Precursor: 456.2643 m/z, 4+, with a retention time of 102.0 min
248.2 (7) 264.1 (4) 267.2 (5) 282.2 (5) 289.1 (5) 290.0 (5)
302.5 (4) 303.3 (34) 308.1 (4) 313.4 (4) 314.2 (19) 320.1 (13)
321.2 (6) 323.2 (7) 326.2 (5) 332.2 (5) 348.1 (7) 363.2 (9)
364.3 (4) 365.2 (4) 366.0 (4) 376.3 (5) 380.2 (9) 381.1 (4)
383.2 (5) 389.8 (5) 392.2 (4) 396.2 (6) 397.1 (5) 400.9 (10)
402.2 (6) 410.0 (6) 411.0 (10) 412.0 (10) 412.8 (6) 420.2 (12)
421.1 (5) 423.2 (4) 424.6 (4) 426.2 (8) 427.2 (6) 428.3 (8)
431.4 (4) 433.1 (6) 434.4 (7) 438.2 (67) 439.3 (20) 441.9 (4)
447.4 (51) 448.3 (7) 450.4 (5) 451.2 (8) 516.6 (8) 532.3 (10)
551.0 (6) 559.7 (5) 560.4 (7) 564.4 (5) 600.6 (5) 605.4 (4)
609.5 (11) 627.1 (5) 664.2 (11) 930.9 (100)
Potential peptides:
- [TMTpro]-DSPSVWAAVPGK[TMTpro] (good, 90%)
Modifications: a TMTpro tag on the N-terminus and a TMTpro tag on K12
Molecular formula: C71[13C]14H134N16[15N]4O23
Calculated monoisotopic mass: 1821.0282 Da
Precursor error: -0.0 ppm
Explained intensity: 11%
Bond coverage: 3 of 11
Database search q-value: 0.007
From protein: Profilin-1 (PFN1, P07737)
Position in protein: 27-38
Residues the ladder does not order: S2-V9, P10-G11
Fragment annotation: 303.3 (y_3++), 420.2 (b_1), 451.2 (y_1), 605.4 (y_3), 609.5 (b_9++)

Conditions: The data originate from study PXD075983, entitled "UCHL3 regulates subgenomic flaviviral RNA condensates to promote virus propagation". Sample: Homo sapiens. Experimental condition: strain: HEK293; material: streptavidin pulldown of cell lysate; extract: biotinylated proteins (BASU proximity labelling, streptavidin enrichment); mixed conditions: ZIKV sfRNA-BoxB or control RNA motif, Zika virus or mock infection. Proteins were cut into peptides with trypsin. MS/MS on Q Exactive HF, fragmentation by CID. Fragment m/z values are accurate only to about 0.5.